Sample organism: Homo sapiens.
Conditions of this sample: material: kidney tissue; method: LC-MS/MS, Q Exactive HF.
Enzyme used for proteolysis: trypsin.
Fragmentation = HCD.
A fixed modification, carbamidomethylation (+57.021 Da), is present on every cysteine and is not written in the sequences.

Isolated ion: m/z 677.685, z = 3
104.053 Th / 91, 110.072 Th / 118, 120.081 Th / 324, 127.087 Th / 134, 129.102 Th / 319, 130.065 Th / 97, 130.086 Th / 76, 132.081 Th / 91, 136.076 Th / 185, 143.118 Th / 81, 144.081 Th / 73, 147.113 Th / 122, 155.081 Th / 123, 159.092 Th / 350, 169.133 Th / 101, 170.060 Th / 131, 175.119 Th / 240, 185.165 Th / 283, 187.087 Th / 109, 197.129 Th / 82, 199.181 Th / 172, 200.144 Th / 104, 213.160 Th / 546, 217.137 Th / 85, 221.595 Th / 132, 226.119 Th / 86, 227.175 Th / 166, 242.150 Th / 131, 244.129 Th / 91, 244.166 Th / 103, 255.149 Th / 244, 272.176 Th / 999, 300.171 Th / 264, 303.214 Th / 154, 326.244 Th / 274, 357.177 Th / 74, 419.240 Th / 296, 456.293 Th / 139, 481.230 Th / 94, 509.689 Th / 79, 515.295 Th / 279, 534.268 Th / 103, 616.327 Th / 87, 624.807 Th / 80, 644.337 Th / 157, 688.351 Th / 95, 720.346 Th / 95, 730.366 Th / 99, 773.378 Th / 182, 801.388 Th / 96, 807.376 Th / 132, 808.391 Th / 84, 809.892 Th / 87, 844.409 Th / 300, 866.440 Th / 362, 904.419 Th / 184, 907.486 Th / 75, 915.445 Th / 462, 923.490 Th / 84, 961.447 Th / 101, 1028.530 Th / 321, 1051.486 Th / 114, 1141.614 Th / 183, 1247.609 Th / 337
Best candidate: WILQDKPVFMEEPDRK
Confidence: confident
Elemental formula: C93H143N23O26S | Intensity explained: 41% | Organism: Homo sapiens | Order not shown by the fragments: W1-I2, Q4-D5, P7-V8, P13-D14
Interpreted peaks:
- y1, 147.113
- y2, 303.214
- y4, 515.295
- y5, 644.337
- y6, 773.378
- y7, 904.419
- y8, 1051.486
- y10, 1247.609
- y11++, 688.351
- y13++, 809.892
- y14++, 866.440
- b2, 300.171
- y1-H2O, 129.102
- y1-NH3, 130.086
- y13-NH3++, 801.388
- a2, 272.176
- int. LQD, 357.177
- immonium M, 104.053
- immonium F, 120.081
- immonium W, 159.092